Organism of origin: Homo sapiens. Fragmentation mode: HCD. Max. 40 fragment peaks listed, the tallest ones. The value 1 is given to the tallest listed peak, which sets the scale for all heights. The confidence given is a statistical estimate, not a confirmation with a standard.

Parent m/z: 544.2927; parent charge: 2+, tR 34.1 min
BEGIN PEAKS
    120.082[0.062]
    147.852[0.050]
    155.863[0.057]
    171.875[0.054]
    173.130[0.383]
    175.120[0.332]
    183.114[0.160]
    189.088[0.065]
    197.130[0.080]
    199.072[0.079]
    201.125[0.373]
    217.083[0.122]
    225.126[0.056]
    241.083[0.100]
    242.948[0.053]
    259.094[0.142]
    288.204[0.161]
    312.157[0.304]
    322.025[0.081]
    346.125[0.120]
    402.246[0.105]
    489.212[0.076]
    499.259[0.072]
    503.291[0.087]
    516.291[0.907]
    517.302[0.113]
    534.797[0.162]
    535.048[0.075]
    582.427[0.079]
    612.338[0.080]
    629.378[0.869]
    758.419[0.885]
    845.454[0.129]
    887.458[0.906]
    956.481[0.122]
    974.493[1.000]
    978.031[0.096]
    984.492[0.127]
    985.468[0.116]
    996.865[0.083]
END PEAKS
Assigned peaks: [(175.120, "y1 +R"), (288.204, "y2 +L"), (402.246, "y3 +N"), (516.291, "y4 +N"), (629.378, "y5 +I"), (758.419, "y6 +E"), (887.458, "y7 +E"), (974.493, "y8 +S"), (201.125, "b2 +LS"), (499.259, "y4-NH3"), (956.481, "y8-H2O"), (183.114, "b2-H2O"), (312.157, "b3-H2O"), (173.130, "a2"), (189.088, "int(SE-CO)"), (199.072, "int(SE-H2O)"), (217.083, "int(SE)"), (241.083, "int(EE-H2O)"), (259.094, "int(EE)"), (346.125, "int(SEE)")]
Putative peptide: LSEEINNLR, secure, 99%
Modifications: none
Calculated mass: 1086.5669 Da
Error: +3.6 ppm
Explained intensity: 81%
Protein match: Retrotransposon-derived protein PEG10 (PEG10, Q86TG7)
Residues: 9-17
Protein's organism: Homo sapiens
Neutral mass: 1086.571 Da
Residues the ladder does not order: none